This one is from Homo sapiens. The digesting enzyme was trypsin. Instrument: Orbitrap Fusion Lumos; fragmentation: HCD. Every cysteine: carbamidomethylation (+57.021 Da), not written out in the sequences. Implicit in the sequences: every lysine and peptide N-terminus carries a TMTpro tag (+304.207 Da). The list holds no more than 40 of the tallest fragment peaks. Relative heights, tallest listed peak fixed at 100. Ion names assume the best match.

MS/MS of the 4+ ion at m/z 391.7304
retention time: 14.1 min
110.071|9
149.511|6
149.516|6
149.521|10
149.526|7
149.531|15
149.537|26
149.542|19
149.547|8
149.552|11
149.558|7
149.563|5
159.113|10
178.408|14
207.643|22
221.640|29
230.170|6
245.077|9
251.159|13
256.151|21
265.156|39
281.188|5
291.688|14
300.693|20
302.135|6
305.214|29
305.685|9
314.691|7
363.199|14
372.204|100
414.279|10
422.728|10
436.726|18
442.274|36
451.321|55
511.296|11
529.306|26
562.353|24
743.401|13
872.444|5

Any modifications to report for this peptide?
No reportable modification.

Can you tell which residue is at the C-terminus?
K = lysine.

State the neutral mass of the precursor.
1562.892 Da; that is (m/z − 1.00728) times 4.

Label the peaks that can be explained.
ion	m/z
y1	451.321
b1	442.274
b1(2+)	221.640
b2	529.306
b2(2+)	265.156
b3(2+)	314.691
b4	743.401
b4(2+)	372.204
b5	872.444
b5(2+)	436.726
y2-NH3	562.353
b2-H2O	511.296
b2-H2O(2+)	256.151
b3-H2O(2+)	305.685
b4-H2O(2+)	363.199
a1	414.279
internal DE	245.077
internal SVD	302.135
Imm-H	110.071
intact tag	305.214

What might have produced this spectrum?
  HSVDELQK 0.99

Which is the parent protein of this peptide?
Shootin-1 (SHTN1, A0MZ66), residues 336 to 343.

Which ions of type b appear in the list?
b1, b2, b3, b4 and b5.

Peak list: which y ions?
y1.